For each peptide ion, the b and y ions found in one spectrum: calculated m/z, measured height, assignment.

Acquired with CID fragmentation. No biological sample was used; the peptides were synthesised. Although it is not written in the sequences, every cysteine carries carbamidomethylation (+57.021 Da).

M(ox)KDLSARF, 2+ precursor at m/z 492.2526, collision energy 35
166.086 21 y_1
240.632 10 y_4++
276.138 185 b_2
322.187 41 y_2
391.165 196 b_3
393.224 155 y_3
409.713 268 b_7++
418.735 350 y_7++
480.257 340 y_4
504.249 41 b_4
591.281 21 b_5
593.341 566 y_5
662.318 21 b_6
708.367 999 y_6
818.419 31 b_7
836.462 51 y_7

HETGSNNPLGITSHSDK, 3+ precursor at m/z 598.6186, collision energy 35
267.109 118 b_2
337.659 29 y_6++
349.172 29 y_3
370.652 353 b_7++
394.201 88 y_7++
419.178 353 b_8++
422.712 118 y_8++
425.178 59 b_4
475.720 59 b_9++
479.254 59 y_9++
486.231 118 y_4
504.231 176 b_10++
512.210 88 b_5
527.780 676 y_10++
560.773 235 b_11++
573.263 294 y_5
584.801 176 y_11++
626.253 147 b_6
641.823 29 y_12++
674.310 382 y_6
713.850 176 y_14++
723.342 176 b_14++
740.296 940 b_7
764.374 529 y_15++
766.858 88 b_15++
787.394 206 y_7
824.372 176 b_16++
828.895 235 y_16++
844.416 999 y_8
950.433 59 b_9
957.500 88 y_9
1007.454 118 b_10
1054.553 118 y_10

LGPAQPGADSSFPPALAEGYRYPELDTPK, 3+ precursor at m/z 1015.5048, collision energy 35
467.261 50 b_5
807.400 10 b_9
910.465 10 y_16++
958.991 160 y_17++
1032.526 30 y_18++
1076.042 20 y_19++
1119.557 100 y_20++
1128.532 10 b_12
1177.071 60 y_21++
1212.589 10 y_22++
1225.585 10 b_13
1241.100 40 y_23++
1281.647 40 y_10
1289.627 999 y_24++
1350.651 20 b_26++
1353.656 10 y_25++
1389.174 10 y_26++

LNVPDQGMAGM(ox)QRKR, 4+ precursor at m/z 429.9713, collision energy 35
175.119 30 y_1
228.134 200 b_2
288.161 30 y_7+++
327.203 140 b_3
331.841 80 y_8+++
350.848 140 y_9+++
393.534 60 y_10+++
396.219 200 y_6++
464.227 959 y_12+++
497.258 999 y_8++
525.768 639 y_9++
535.265 110 y_14+++
539.282 50 b_5
589.798 20 y_10++
667.341 20 b_6
695.838 60 y_12++
707.832 20 b_13++
724.362 80 b_7

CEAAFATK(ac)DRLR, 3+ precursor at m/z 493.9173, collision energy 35
222.656 40 y_3++
290.081 140 b_2
361.118 120 b_3
415.746 60 y_6++
432.155 30 b_4
444.304 40 y_3
451.264 270 y_7++
524.799 300 y_8++
559.331 10 y_4
560.317 340 y_9++
579.223 10 b_5
595.836 999 y_10++
596.774 619 b_10++
650.260 20 b_6
660.357 140 y_11++

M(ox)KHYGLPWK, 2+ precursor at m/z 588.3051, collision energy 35
272.168 60 y_4++
276.138 290 b_2
288.634 400 b_4++
300.679 90 y_5++
333.192 90 y_2
373.686 50 b_6++
382.211 20 y_6++
413.197 160 b_3
422.213 40 b_7++
430.245 549 y_3
450.740 190 y_7++
514.787 200 y_8++
543.329 180 y_4
576.260 380 b_4
600.350 220 y_5
633.281 30 b_5
746.365 599 b_6
763.414 350 y_6
843.418 50 b_7
900.473 999 y_7
1028.568 70 y_8
1029.497 250 b_8

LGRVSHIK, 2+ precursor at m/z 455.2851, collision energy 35
147.113 180 y_1
171.113 20 b_2
242.648 20 y_4++
257.161 50 b_5++
260.197 180 y_2
325.690 400 b_6++
327.214 40 b_3
370.232 300 y_6++
382.232 440 b_7++
397.256 50 y_3
398.743 60 y_7++
426.282 100 b_4
484.288 20 y_4
513.314 40 b_5
583.356 30 y_5
650.373 769 b_6
739.457 80 y_6
763.457 999 b_7
796.479 20 y_7

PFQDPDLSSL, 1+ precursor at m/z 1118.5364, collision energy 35
373.187 90 b_3
419.250 20 y_4
488.214 649 b_4
585.267 50 b_5
631.330 999 y_6
700.294 330 b_6
746.357 170 y_7
813.378 829 b_7
874.415 120 y_8
900.410 809 b_8
987.442 470 b_9
1021.484 20 y_9

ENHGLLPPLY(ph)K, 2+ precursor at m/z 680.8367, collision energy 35
381.152 30 b_3
390.142 50 y_2
429.727 10 b_8++
438.173 20 b_4
462.254 20 y_7++
486.269 10 b_9++
490.764 30 y_8++
503.227 20 y_3
551.257 160 b_5
559.294 230 y_9++
600.279 60 y_4
607.784 50 b_10++
616.315 120 y_10++
664.341 360 b_6
697.332 999 y_5
761.394 20 b_7
810.416 210 y_6
858.447 20 b_8
923.500 40 y_7
971.531 30 b_9
980.522 130 y_8
1117.581 20 y_9
1214.561 30 b_10
1231.624 10 y_10

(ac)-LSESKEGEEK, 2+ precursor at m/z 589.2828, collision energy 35
243.134 50 b_2
276.155 270 y_2
372.177 50 b_3
387.187 30 b_7++
403.698 210 y_7++
405.198 10 y_3
459.209 230 b_4
462.219 250 y_4
468.219 50 y_8++
511.735 999 y_9++
591.262 140 y_5
716.346 100 b_6
719.357 210 y_6
773.368 20 b_7
806.389 569 y_7
902.410 180 b_8
935.432 130 y_8
1022.464 340 y_9
1031.453 50 b_9

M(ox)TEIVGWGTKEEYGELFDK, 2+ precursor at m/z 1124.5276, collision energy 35
378.133 50 b_3
409.208 120 y_3
491.217 110 b_4
522.292 180 y_4
565.256 60 y_9++
590.285 80 b_5
624.800 20 b_11++
629.304 80 y_10++
647.307 50 b_6
651.335 30 y_5
708.356 260 y_6
770.853 60 b_13++
799.364 30 b_14++
801.378 50 y_13++
829.888 190 y_14++
833.386 160 b_7
863.885 90 b_15++
871.420 390 y_7
879.423 220 y_15++
890.408 40 b_8
920.427 70 b_16++
935.965 330 y_16++
991.455 380 b_9
993.961 80 b_17++
1000.462 450 y_8
1051.010 50 y_18++
1051.475 300 b_18++
1129.505 100 y_9
1248.593 80 b_11
1257.600 210 y_10
1358.647 190 y_11
1377.635 180 b_12
1415.669 939 y_12
1540.699 110 b_13
1597.720 40 b_14
1601.748 270 y_13
1658.770 999 y_14
1726.763 160 b_15
1757.838 330 y_15
1839.847 100 b_16
1870.922 70 y_16
1986.915 80 b_17

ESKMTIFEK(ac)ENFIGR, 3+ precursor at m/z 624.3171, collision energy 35
217.082 10 b_2
232.140 689 y_2
246.650 10 y_4++
303.672 40 y_5++
345.224 609 y_3
368.193 40 y_6++
419.212 30 b_7++
453.246 380 y_7++
476.217 30 b_4
483.734 60 b_8++
492.293 420 y_4
517.767 290 y_8++
568.786 160 b_9++
577.265 170 b_5
591.301 619 y_9++
606.336 999 y_5
633.308 150 b_10++
647.843 150 y_10++
690.349 709 b_6
698.367 90 y_11++
735.378 729 y_6
763.887 230 y_12++
820.405 929 b_13++
827.935 60 y_13++
837.417 190 b_7
848.916 150 b_14++
871.451 30 y_14++
905.484 260 y_7
966.460 160 b_8
1034.526 110 y_8
1136.566 30 b_9
1181.595 10 y_9
1265.608 20 b_10

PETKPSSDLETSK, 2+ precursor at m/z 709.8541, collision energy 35
227.103 54 b_2
234.145 54 y_2
320.669 108 b_6++
328.150 162 b_3
335.193 189 y_3
456.245 216 b_4
464.235 81 y_4
478.240 27 b_9++
482.235 54 y_9++
577.319 486 y_5
593.285 54 b_11++
596.806 54 y_11++
636.801 270 b_12++
640.330 54 b_6
661.328 54 y_12++
692.346 918 y_6
779.378 81 y_7
842.389 378 b_8
866.410 54 y_8
955.473 81 b_9
963.463 999 y_9
1084.516 270 b_10
1185.563 108 b_11
1272.595 162 b_12